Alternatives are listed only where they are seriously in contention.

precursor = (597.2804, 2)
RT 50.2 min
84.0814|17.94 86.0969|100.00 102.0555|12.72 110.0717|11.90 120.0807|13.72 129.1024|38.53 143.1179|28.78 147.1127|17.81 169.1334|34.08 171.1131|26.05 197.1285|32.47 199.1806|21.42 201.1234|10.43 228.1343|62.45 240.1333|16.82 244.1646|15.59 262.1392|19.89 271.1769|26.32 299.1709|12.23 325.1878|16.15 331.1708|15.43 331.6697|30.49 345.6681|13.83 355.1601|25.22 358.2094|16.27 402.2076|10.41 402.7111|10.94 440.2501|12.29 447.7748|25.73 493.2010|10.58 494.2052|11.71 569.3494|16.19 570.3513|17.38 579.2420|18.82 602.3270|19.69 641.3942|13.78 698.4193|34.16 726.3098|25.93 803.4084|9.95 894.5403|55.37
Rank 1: (-17.03)-QKDIFAMDDK (prob. 0.99)
Chemical formula: C52H80N12O18S | Monoisotopic mass: 1192.5434 Da | Precursor error: +2.4 ppm | Intensity explained: 32% | Bonds covered: 6 of 9 | Measured neutral mass: 1192.546 Da
Annotation: 84.0814: immonium K-NH3; 86.0969: immonium L/I; 120.0807: immonium F; 129.1024: y1-H2O; 147.1127: y1; 240.1333: b2; 262.1392: y2; 355.1601: b3; 579.2420: y5; 726.3098: y6
Probable co-eluting peptide: GLGAPVGALVGGPK (2+), giving 171.1131: b2; 228.1343: b3; 244.1646: y2; 299.1709: b4; 358.2094: y4; 641.3942: y7; 698.4193: y8; 894.5403: y10

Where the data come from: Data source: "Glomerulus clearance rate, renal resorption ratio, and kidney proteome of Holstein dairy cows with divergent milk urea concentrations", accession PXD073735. The sample originates from Bos taurus. The study asks why Holstein dairy cows with high milk urea concentrations have lower renal clearance of urea, uric acid and creatinine. It compares renal clearance and the kidney cortex and medulla proteome of 9 high-milk-urea cows with 9 low-milk-urea cows kept on the same diet. Conditions of this sample: strain: German Holstein; material: kidney cortex and medulla; medium: total mixed ration, 15% crude protein. The proteins were cleaved with trypsin. The instrument used was Q Exactive HF.